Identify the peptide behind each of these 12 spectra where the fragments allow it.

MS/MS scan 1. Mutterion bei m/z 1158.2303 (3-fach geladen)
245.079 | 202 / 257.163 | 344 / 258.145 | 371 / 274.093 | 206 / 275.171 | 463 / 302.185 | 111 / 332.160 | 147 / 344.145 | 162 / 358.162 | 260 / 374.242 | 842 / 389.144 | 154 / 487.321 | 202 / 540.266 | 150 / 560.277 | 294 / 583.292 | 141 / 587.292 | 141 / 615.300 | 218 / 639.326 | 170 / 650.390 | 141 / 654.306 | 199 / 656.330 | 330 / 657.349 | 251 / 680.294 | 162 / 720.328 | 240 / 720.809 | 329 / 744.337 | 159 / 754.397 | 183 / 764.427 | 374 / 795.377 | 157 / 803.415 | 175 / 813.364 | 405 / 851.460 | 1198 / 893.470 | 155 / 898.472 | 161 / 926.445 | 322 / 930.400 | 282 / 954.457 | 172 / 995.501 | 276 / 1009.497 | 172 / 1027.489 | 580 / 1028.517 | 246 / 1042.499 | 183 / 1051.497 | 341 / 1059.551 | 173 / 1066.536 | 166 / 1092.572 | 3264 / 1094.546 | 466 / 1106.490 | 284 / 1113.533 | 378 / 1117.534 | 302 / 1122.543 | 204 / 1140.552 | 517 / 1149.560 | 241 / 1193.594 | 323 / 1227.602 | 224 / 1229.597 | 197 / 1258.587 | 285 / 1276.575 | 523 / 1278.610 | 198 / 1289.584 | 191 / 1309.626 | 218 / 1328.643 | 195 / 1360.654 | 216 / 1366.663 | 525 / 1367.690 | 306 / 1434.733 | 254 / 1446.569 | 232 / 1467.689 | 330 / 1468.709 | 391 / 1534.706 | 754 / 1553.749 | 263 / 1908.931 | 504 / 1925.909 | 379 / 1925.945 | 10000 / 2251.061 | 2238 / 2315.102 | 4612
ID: IDEVSAESITLSWDPPTYTGGC[Carbamidomethyl]QISNYIVQK isolated at M+1
Confidence: 0.90
Monoisotopic mass: 3470.6552 Da
Backbone bonds with an ion: 11 of 30
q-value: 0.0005
Interpreted peaks:
275.17 y2
374.24 y3
487.32 y4
650.39 y5
764.43 y6
851.46 y7
1366.66 y12
1925.95 y17
358.16 b3
615.30 b6
744.34 b7
257.16 y2-H2O
258.15 y2-NH3
1908.93 y17-NH3
954.46 y17-H2O++
813.36 b8-H2O
926.45 b9-H2O
1027.49 b10-H2O
1227.60 b12-H2O
245.08 int DE
344.15 int DEV
389.14 int SWD

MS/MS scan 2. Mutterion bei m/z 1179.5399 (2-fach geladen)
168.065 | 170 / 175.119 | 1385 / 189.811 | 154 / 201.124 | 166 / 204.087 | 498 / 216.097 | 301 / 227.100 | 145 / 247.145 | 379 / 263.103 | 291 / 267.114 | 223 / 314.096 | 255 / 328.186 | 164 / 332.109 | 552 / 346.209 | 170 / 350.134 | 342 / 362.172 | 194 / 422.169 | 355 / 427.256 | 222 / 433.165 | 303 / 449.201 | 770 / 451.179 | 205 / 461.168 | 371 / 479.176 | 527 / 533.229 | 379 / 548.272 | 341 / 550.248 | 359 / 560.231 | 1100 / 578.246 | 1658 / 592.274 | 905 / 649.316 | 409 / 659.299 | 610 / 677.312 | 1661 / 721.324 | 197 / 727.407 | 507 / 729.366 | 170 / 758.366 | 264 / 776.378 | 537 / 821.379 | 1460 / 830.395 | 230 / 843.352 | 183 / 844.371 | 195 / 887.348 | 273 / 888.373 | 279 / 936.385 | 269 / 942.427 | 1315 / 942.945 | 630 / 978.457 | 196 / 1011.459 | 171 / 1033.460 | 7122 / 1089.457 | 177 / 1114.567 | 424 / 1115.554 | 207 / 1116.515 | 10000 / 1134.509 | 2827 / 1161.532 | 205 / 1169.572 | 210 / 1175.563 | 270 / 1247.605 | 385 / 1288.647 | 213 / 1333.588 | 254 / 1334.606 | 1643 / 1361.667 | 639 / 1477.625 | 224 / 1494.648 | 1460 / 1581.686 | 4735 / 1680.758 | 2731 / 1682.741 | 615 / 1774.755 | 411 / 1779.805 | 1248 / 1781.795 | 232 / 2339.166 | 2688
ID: ESDFVVVSC[Carbamidomethyl]SLTPDTQGLC[Carbamidomethyl]DK isolated at M+1
Confidence: 0.99
Monoisotopic mass: 2356.0563 Da
Backbone bonds with an ion: 13 of 20
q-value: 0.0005
Interpreted peaks:
422.17 y3
592.27 y5
821.38 y7
1033.46 y9
1134.51 y10
1247.61 y11
1334.61 y12
1494.65 y13
1581.69 y14
1680.76 y15
1779.81 y16
332.11 b3
479.18 b4
578.25 b5
677.31 b6
776.38 b7
1116.52 y10-H2O
1477.63 y13-NH3
314.10 b3-H2O
461.17 b4-H2O
560.23 b5-H2O
659.30 b6-H2O
758.37 b7-H2O
451.18 a4
550.25 a5
649.32 a6
201.12 int SL
247.15 int FV
263.10 int DF
346.21 int FVV
350.13 int SDF
362.17 int DFV
449.20 int SDFV

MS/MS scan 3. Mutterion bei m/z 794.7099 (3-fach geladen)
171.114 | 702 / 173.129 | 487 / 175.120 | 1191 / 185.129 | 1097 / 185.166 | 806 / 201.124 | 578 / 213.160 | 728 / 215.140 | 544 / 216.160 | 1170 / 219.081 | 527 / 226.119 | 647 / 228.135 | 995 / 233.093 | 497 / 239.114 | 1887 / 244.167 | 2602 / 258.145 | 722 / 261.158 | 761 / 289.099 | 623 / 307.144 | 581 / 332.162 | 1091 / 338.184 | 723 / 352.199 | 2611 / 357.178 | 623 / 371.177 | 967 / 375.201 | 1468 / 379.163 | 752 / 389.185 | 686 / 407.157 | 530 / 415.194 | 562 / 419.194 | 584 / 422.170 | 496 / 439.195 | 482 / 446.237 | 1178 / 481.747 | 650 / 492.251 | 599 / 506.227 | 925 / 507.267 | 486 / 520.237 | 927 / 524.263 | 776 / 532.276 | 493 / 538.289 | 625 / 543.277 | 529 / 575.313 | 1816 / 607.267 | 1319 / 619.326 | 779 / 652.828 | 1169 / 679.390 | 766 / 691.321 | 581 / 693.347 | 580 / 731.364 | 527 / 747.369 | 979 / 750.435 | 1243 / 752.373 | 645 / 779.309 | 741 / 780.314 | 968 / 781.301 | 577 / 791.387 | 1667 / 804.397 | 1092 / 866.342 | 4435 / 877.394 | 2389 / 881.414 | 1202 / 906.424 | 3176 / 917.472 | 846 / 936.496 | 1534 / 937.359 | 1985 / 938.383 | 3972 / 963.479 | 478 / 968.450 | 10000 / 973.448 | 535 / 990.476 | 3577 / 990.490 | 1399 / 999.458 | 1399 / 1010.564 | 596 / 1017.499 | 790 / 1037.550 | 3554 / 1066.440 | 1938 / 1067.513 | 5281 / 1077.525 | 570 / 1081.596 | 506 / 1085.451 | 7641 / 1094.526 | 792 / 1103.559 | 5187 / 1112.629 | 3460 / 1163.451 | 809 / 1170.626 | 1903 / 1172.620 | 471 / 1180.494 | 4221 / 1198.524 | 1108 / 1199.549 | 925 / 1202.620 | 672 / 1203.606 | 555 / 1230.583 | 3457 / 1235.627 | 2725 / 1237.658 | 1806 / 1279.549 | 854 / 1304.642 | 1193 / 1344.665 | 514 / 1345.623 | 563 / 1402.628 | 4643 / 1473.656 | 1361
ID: WGPN[Deamidated]GHGAVLLVNC[Carbamidomethyl]DSESINNK
Confidence: 0.80
Interpreted peaks:
261.16 y2
375.20 y3
575.31 y5
791.39 y7
906.42 y8
1066.44 y9
1180.49 y10
1279.55 y11
877.39 b9
439.20 b9++
990.48 b10
1103.56 b11
1202.62 b12
1163.45 y10-NH3
973.45 b10-NH3
543.28 b11-H2O++
228.14 int GAV

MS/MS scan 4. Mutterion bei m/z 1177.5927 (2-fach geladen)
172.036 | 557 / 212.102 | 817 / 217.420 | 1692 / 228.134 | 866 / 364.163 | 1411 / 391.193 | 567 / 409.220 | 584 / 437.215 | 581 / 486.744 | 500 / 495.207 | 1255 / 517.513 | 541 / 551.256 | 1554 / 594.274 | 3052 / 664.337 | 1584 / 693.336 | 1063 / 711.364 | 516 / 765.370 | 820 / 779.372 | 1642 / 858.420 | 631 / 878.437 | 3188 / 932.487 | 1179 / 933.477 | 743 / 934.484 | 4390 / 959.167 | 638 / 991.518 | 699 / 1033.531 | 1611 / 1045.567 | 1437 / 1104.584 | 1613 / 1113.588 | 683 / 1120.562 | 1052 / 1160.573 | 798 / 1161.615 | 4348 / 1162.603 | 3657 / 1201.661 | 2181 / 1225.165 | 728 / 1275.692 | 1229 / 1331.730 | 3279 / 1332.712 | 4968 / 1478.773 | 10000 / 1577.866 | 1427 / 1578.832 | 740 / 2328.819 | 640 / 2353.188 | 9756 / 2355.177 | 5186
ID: VEAGSTC[Carbamidomethyl]AVFGLGAVGLAVVMGC[Carbamidomethyl]K isolated at M+1
Confidence: 0.90
Monoisotopic mass: 2352.1640 Da
Backbone bonds with an ion: 10 of 23
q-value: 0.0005
Interpreted peaks:
364.16 y3
495.21 y4
594.27 y5
693.34 y6
934.48 y9
1104.58 y11
1161.62 y12
1331.73 y14
1478.77 y15
1577.87 y16
228.13 int GLG

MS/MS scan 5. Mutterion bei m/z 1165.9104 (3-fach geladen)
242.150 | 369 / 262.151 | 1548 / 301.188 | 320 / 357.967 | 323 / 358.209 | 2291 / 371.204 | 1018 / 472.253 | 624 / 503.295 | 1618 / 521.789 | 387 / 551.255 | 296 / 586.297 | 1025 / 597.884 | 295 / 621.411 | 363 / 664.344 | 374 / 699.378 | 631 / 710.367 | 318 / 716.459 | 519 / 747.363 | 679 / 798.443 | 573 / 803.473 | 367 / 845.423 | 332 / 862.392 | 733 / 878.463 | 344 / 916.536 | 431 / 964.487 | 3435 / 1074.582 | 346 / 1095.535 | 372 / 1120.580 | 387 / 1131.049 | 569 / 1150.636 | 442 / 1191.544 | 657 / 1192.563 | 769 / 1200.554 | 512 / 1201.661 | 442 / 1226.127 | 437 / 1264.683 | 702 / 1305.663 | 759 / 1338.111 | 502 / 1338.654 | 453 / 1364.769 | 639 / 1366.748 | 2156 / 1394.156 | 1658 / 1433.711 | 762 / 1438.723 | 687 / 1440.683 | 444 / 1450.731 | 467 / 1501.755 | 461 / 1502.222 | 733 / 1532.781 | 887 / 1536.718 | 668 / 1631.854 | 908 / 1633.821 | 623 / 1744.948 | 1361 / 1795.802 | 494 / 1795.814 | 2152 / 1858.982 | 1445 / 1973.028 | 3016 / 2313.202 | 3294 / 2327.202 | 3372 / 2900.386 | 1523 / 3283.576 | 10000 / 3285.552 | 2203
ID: IPPNATLLFQVELFDFRGEDITDDEDGGITR isolated at M+2
Confidence: 0.85
Monoisotopic mass: 3492.7049 Da
Backbone bonds with an ion: 10 of 30
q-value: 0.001
Interpreted peaks:
503.30 y5
747.36 y7
862.39 y8
1191.54 y11
1795.81 y16
1394.16 y24++
2900.39 y25
1536.72 y27++
3283.58 y29
1438.72 b25++
803.47 b8-NH3

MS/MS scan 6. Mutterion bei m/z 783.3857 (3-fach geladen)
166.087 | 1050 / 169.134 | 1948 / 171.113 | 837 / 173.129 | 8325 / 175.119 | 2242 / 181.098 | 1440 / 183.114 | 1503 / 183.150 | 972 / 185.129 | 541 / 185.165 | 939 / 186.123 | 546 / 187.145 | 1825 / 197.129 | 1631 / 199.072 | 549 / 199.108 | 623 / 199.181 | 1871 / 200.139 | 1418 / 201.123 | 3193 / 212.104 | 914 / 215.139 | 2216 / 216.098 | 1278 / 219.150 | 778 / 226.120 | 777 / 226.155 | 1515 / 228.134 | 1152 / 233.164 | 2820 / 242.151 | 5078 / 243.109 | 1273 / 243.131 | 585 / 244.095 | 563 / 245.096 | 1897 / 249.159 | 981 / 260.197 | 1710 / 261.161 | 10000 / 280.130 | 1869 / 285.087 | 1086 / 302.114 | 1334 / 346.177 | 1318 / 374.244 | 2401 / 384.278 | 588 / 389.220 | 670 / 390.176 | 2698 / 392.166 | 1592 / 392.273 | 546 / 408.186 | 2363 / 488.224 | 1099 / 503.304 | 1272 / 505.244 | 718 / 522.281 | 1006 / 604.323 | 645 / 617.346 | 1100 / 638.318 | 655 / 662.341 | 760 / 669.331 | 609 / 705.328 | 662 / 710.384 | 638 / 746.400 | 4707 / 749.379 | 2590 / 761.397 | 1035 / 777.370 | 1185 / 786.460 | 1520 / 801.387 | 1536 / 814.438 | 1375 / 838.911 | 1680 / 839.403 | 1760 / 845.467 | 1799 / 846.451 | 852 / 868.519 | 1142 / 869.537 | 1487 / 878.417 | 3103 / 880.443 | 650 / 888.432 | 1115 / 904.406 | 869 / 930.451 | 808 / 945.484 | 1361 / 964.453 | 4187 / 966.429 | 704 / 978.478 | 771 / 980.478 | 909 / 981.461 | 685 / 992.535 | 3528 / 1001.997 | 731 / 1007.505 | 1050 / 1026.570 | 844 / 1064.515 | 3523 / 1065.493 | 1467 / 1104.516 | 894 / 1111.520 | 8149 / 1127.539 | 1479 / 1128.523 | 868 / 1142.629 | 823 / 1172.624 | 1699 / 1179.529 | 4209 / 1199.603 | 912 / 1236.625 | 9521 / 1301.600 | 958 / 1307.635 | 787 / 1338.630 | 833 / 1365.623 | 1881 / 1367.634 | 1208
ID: KLGVENC[Carbamidomethyl]YFPM[Oxidation]FVSQAALEK isolated at M+1
Confidence: 0.65
Lower-ranked matches: KLGVENC[Carbamidomethyl]YFP[Oxidation]MFVSQAALEK isolated at M+1 [0.15]
The site of the modification is ambiguous.
Interpreted peaks, assuming the first:
746.40 y7
845.47 y8
992.54 y9
1236.63 y11
801.39 b7
964.45 b8
1111.52 b9
1172.62 y11-CH4SO
966.43 y16-H2O++
777.37 parent-NH3+++
408.19 int YFP

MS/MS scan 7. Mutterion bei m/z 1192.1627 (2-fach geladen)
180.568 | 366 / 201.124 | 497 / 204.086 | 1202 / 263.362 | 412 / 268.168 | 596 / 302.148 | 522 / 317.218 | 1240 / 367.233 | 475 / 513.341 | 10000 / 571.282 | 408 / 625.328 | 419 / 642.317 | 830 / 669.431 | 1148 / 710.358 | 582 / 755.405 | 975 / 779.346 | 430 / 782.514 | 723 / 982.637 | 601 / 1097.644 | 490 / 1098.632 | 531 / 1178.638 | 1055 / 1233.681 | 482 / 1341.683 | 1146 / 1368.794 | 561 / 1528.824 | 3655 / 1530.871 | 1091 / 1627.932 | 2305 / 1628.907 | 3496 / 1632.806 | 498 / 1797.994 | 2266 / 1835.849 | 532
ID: AIGSGAQGIVC[Carbamidomethyl]SALDTVLGVPVAVK isolated at M+1
Confidence: 0.90
Monoisotopic mass: 2381.2988 Da
Backbone bonds with an ion: 11 of 24
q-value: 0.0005
Interpreted peaks:
317.22 y3
513.34 y5
669.43 y7
782.51 y8
982.64 y10
1097.64 y11
1368.79 y14
1528.82 y15
1627.93 y16
1797.99 y18
642.32 b8
755.41 b9
201.12 int TV
268.17 int PVA
367.23 int LGVP

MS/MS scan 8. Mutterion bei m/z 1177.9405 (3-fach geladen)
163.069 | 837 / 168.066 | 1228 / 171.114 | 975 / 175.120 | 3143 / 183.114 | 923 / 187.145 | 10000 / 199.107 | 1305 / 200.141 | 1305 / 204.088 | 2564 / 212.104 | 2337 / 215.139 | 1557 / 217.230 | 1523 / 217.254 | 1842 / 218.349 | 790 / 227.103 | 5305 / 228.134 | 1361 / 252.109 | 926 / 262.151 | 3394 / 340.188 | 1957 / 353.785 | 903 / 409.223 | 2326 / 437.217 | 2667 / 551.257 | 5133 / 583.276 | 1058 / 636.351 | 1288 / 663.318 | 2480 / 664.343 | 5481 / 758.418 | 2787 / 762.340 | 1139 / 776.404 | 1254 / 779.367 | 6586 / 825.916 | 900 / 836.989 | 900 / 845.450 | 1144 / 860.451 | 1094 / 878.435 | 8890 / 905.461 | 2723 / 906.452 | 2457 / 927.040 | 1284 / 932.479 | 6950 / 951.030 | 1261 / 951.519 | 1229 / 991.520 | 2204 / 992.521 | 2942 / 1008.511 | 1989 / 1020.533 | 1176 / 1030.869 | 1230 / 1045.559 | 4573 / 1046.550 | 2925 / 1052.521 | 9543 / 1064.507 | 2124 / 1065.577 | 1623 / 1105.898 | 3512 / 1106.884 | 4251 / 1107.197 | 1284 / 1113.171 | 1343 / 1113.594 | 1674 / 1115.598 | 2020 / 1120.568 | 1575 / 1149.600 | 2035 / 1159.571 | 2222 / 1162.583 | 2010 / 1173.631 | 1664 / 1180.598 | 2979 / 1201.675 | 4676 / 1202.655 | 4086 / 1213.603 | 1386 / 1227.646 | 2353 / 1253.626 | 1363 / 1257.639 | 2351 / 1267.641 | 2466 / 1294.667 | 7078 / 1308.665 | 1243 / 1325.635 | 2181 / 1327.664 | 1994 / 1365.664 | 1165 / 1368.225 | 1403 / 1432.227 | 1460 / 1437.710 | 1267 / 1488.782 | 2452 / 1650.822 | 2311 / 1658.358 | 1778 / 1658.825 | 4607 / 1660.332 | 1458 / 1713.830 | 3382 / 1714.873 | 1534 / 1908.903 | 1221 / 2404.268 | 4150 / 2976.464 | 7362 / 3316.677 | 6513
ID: TIPEINESLEHLYLQVNEINKFELTNIC[Carbamidomethyl]R isolated at M+2
Confidence: 0.60
Lower-ranked matches: TIPEINESLEHLYLQ[Deamidated]VNEINKFELTNIC[Carbamidomethyl]R isolated at M+1 [0.25]
Either deamidation, or the instrument picked a heavier isotope.
Interpreted peaks, assuming the first:
175.12 y1
663.32 y5
776.40 y6
905.46 y7
1052.52 y8
1180.60 y9
1294.67 y10
1650.82 y13
825.92 y13++
2404.27 y19
2976.46 y24
1658.36 y27++
1105.90 y27+++
1714.87 y28++
215.14 b2
1162.58 y9-H2O
187.15 a2
340.19 int IPE
583.28 int PEINE

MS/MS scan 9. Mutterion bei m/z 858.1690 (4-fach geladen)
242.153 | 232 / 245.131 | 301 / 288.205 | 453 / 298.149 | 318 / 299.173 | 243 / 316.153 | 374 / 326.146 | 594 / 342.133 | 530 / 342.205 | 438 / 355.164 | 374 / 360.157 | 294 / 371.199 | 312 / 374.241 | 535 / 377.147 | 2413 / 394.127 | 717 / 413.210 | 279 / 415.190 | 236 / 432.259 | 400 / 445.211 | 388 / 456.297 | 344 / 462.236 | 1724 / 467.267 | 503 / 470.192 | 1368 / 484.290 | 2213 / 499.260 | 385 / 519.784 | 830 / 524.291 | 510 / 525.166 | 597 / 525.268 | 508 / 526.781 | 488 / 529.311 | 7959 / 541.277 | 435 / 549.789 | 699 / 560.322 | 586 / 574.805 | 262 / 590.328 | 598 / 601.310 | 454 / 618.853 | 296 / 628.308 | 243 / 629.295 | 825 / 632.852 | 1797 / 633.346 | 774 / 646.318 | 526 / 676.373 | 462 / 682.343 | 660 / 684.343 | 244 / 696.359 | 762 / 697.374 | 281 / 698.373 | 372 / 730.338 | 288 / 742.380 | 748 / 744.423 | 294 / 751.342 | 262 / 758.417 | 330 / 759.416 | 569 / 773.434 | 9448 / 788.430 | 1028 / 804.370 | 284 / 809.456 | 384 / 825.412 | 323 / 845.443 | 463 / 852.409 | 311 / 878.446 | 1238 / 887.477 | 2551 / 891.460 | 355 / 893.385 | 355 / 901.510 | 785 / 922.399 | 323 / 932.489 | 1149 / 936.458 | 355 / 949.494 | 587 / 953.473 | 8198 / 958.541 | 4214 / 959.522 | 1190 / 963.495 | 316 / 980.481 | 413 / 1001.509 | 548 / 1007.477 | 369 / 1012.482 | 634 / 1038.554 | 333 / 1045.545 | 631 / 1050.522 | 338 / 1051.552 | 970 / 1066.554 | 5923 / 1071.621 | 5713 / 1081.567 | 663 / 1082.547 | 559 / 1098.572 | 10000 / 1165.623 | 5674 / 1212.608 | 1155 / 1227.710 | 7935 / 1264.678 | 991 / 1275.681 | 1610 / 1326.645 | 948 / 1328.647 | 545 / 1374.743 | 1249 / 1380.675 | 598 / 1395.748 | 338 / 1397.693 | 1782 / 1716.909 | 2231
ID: K[Carbamidomethyl]QGIPDEQIVVMMYDDIANNPNNPFPGSIR
Confidence: 0.55
Lower-ranked matches: [Carbamidomethyl]-KQGIPDEQIVVMMYDDIANNPNNPFPGSIR [0.15]
The site of the modification is ambiguous.
Interpreted peaks, assuming the first:
288.21 y2
432.26 y4
529.31 y5
676.37 y6
773.43 y7
887.48 y8
1001.51 y9
1098.57 y10
549.79 y10++
1212.61 y11
1326.65 y12
1397.69 y13
371.20 b3
484.29 b4
696.36 b6
825.41 b7
413.21 b7++
953.47 b8
1066.55 b9
1165.62 b10
1264.68 b11
632.85 b11++
1395.75 b12
698.37 b12++
541.28 y10-NH3++
1380.68 y13-NH3
467.27 b4-NH3
936.46 b8-NH3
525.27 b9-NH3++
574.81 b10-NH3++
456.30 a4
1038.55 a9
242.15 int QI
245.13 int PF
299.17 int QGI
326.15 int NNP
342.13 int PDE
394.13 int YDD
470.19 int PDEQ
525.17 int MYDD
682.34 int PDEQIV

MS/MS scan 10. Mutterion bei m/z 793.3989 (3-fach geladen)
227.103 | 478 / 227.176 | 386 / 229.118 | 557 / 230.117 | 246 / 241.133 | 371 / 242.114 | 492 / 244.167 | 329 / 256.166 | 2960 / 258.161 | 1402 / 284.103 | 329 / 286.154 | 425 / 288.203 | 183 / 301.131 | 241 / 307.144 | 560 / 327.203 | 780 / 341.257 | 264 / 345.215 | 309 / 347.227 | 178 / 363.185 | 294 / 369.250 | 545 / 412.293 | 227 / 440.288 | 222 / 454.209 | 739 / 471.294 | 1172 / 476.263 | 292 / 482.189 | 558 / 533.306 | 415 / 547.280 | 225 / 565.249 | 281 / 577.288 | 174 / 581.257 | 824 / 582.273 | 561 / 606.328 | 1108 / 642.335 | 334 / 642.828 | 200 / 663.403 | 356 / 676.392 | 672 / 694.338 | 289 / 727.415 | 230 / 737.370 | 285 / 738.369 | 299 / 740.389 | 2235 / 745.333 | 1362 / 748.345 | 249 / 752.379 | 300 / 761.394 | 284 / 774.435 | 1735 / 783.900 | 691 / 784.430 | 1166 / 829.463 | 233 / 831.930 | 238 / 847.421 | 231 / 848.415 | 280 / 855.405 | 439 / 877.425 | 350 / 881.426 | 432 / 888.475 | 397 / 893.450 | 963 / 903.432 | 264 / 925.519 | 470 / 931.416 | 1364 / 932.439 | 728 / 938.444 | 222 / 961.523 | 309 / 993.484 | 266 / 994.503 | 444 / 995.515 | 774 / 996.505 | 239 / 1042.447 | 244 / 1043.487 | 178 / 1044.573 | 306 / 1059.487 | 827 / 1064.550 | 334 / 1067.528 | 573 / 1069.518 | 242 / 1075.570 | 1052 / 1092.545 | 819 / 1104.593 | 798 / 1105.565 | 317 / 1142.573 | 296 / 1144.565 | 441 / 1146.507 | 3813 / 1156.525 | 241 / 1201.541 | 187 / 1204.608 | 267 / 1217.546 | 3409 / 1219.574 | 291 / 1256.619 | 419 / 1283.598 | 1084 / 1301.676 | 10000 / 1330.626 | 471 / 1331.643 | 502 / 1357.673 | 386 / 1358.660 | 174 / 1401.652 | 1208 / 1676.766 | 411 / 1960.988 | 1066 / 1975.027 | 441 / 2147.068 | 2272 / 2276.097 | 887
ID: VEGEGELTSIDREFNIDPNLK isolated at M+3
Confidence: 0.35
Interpreted peaks:
471.29 y4
1960.99 y17
2147.07 y19
2276.10 y20
229.12 b2
1676.77 b15

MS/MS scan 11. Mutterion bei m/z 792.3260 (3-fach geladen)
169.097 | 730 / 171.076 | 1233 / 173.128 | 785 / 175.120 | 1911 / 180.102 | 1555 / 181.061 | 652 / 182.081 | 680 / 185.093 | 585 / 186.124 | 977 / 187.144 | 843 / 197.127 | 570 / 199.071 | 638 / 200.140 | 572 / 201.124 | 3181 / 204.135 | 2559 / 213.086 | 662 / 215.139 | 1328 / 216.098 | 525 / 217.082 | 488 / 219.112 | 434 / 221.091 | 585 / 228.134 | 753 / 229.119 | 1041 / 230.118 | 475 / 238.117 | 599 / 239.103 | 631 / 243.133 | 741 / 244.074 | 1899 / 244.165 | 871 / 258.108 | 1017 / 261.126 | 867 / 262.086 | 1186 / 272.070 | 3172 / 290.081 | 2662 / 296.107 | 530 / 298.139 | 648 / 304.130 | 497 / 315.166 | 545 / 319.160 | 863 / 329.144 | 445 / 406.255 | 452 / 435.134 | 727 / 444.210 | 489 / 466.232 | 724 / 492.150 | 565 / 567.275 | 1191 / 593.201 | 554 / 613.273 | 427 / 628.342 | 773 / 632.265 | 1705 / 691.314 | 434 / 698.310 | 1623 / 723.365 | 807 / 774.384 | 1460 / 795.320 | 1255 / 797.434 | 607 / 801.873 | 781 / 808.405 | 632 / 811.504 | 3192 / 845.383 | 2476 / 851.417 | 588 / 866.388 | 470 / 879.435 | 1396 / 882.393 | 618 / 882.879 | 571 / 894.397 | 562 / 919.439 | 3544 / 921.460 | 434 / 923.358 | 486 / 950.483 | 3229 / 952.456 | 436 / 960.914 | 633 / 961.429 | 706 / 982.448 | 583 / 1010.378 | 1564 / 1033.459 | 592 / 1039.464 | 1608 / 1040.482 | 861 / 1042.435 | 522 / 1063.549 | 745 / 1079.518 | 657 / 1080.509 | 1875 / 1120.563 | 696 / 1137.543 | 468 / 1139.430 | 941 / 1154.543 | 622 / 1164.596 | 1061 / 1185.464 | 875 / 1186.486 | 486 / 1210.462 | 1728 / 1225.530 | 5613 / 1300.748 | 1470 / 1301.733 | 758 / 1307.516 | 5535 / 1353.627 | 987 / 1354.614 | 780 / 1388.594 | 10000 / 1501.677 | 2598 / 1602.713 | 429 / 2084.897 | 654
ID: EC[Carbamidomethyl]YGTC[Carbamidomethyl]TIYGEGHFMTFDGK isolated at M+2
Confidence: 0.99
Monoisotopic mass: 2371.9548 Da
Backbone bonds with an ion: 14 of 19
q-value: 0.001
Interpreted peaks:
204.14 y2
319.16 y3
466.23 y4
567.28 y5
698.31 y6
845.38 y7
982.45 y8
1039.46 y9
1225.53 y11
613.27 y11++
1388.59 y12
1501.68 y13
1602.71 y14
801.87 y14++
960.91 y17++
1042.44 y18++
290.08 b2
186.12 y2-H2O
1033.46 y18-H2O++
272.07 b2-H2O
435.13 b3-H2O
492.15 b4-H2O
593.20 b5-H2O
262.09 a2

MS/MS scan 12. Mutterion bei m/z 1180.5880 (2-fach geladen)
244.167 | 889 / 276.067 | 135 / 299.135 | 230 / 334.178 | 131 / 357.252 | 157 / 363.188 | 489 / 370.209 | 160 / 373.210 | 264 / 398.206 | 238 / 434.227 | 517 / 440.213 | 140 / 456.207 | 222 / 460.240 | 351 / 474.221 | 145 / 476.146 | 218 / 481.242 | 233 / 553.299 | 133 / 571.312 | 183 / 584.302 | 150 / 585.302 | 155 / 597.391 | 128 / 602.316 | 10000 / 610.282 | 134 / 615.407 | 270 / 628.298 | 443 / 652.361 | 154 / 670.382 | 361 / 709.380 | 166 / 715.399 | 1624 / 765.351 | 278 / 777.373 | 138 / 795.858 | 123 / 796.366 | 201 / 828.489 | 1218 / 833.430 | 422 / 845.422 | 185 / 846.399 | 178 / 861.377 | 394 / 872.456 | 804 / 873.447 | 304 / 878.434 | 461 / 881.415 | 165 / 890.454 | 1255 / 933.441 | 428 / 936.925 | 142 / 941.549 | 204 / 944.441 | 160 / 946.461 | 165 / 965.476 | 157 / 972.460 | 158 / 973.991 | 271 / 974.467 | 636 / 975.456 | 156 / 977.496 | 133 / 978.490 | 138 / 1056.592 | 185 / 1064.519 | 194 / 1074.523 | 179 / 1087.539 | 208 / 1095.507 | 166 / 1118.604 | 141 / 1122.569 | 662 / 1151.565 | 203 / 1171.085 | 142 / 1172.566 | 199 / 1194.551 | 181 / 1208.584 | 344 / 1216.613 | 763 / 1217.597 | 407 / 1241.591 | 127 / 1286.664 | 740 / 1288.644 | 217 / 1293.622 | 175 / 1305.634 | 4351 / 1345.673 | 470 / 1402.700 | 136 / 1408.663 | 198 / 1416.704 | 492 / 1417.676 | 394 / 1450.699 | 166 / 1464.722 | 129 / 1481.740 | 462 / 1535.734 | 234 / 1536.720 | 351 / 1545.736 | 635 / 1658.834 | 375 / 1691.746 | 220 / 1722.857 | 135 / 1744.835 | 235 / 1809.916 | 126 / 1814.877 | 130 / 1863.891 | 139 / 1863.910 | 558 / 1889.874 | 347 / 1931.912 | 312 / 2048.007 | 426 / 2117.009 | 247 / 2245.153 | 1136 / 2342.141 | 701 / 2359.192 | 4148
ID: no confident match

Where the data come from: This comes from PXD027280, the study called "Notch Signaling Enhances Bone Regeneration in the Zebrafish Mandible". Biological source: Danio rerio. Protein cleavage by trypsin. Instrument for these spectra: Q Exactive HF. Processing: isotope clusters collapsed and converted to charge 1; other peaks left as measured.